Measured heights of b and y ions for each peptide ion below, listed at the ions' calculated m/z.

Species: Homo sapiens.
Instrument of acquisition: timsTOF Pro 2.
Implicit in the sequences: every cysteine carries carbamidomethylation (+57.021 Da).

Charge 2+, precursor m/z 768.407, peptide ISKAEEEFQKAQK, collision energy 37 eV
mass: 275.1714 y: 0.959 ann: y2, mass: 329.2183 y: 0.786 ann: b3, mass: 346.2085 y: 1.000 ann: y3, mass: 400.2554 y: 0.765 ann: b4, mass: 474.3035 y: 0.275 ann: y4
mass: 529.2980 y: 0.418 ann: b5, mass: 658.3406 y: 0.388 ann: b6, mass: 749.4305 y: 0.439 ann: y6, mass: 787.3832 y: 0.561 ann: b7, mass: 878.4730 y: 0.102 ann: y7
mass: 934.4517 y: 0.571 ann: b8, mass: 1007.5156 y: 0.214 ann: y8, mass: 1062.5103 y: 0.112 ann: b9, mass: 1136.5582 y: 0.418 ann: y9, mass: 1190.6052 y: 0.143 ann: b10
mass: 1207.5953 y: 0.275 ann: y10, mass: 1261.6423 y: 0.143 ann: b11, mass: 1335.6903 y: 0.224 ann: y11

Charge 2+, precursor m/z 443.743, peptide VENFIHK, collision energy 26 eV
mass: 229.1183 y: 0.131 ann: b2, mass: 284.1717 y: 0.074 ann: y2, mass: 343.1612 y: 0.127 ann: b3, mass: 397.2558 y: 0.095 ann: y3, mass: 490.2296 y: 0.071 ann: b4
mass: 544.3242 y: 0.112 ann: y4, mass: 603.3137 y: 0.083 ann: b5, mass: 658.3671 y: 0.763 ann: y5, mass: 740.3726 y: 0.066 ann: b6, mass: 787.4097 y: 1.000 ann: y6

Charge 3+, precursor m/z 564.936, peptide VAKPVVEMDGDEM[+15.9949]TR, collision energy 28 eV
mass: 276.1666 y: 0.298 ann: y2, mass: 297.7023 y: 0.492 ann: b6²⁺, mass: 299.2078 y: 0.370 ann: b3, mass: 334.1394 y: 0.235 ann: y5²⁺, mass: 362.2236 y: 0.281 ann: b7²⁺
mass: 362.6501 y: 0.332 ann: y6²⁺, mass: 396.2605 y: 0.277 ann: b4, mass: 420.1636 y: 0.273 ann: y7²⁺, mass: 423.2020 y: 0.219 ann: y3, mass: 427.7439 y: 0.240 ann: b8²⁺
mass: 485.2573 y: 0.483 ann: b9²⁺, mass: 485.6839 y: 0.281 ann: y8²⁺, mass: 495.3289 y: 0.244 ann: b5, mass: 513.7681 y: 0.290 ann: b10²⁺, mass: 550.2051 y: 0.344 ann: y9²⁺
mass: 552.2446 y: 0.323 ann: y4, mass: 594.3973 y: 0.462 ann: b6, mass: 667.2715 y: 0.046 ann: y5, mass: 697.8000 y: 0.210 ann: y12²⁺, mass: 709.3206 y: 0.252 ann: b13²⁺
mass: 723.4399 y: 0.626 ann: b7, mass: 724.2930 y: 1.000 ann: y6, mass: 761.8474 y: 0.407 ann: y13²⁺, mass: 797.3660 y: 0.622 ann: y14²⁺, mass: 839.3199 y: 0.807 ann: y7
mass: 854.4804 y: 0.042 ann: b8, mass: 969.5074 y: 0.185 ann: b9, mass: 970.3605 y: 0.252 ann: y8, mass: 1026.5288 y: 0.046 ann: b10, mass: 1099.4031 y: 0.105 ann: y9
mass: 1141.5558 y: 0.265 ann: b11, mass: 1198.4714 y: 0.252 ann: y10, mass: 1394.5927 y: 0.134 ann: y12

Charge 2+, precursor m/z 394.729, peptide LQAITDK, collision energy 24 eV
mass: 242.1499 y: 0.071 ann: b2, mass: 313.1870 y: 0.073 ann: b3, mass: 476.2715 y: 0.130 ann: y4, mass: 527.3188 y: 0.072 ann: b5, mass: 547.3086 y: 1.000 ann: y5
mass: 642.3457 y: 0.076 ann: b6, mass: 675.3672 y: 0.439 ann: y6

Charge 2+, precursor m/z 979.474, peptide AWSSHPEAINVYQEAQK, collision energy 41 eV
mass: 666.2994 y: 0.320 ann: b6, mass: 865.4414 y: 0.311 ann: y7, mass: 866.3792 y: 0.183 ann: b8, mass: 979.4632 y: 1.000 ann: b9, mass: 979.4843 y: 0.465 ann: y8

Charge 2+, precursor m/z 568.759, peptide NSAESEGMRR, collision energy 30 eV
mass: 402.1619 y: 0.790 ann: b4, mass: 519.2820 y: 0.619 ann: y4, mass: 618.2366 y: 1.000 ann: b6, mass: 648.3246 y: 0.434 ann: y5, mass: 735.3566 y: 0.526 ann: y6
mass: 962.3996 y: 0.934 ann: b9